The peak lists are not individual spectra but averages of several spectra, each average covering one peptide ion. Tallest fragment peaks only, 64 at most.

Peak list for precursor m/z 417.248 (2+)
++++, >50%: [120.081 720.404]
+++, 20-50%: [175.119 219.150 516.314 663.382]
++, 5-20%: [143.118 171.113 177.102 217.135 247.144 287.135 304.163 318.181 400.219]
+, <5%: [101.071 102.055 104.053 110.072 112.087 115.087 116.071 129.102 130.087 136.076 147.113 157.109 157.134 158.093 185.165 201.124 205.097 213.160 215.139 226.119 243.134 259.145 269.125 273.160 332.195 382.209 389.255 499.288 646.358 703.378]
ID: LGFVLER - 0.99
Mods: none | Residues the ladder does not order: V4-L5
Peaks accounted for:
102.055  immonium E
112.087  immonium R-NH3
120.081  immonium F
143.118  a2+
157.109  y1-H2O+
158.093  y1-NH3+
171.113  b2+
175.119  y1+
177.102  internal-GF-CO
185.165  internal-VL-CO
205.097  internal-GF
213.160  internal-VL
215.139  internal-LE-CO
219.150  internal-FV-CO
243.134  internal-LE
247.144  internal-FV
287.135  y2-NH3+
304.163  y2+
318.181  b3+
332.195  y5++
400.219  y3-NH3+
499.288  y4-NH3+
516.314  y4+
646.358  y5-NH3+
663.382  y5+
703.378  y6-NH3+
720.404  y6+

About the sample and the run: Material from Escherichia coli was analysed. Fragmented using HCD.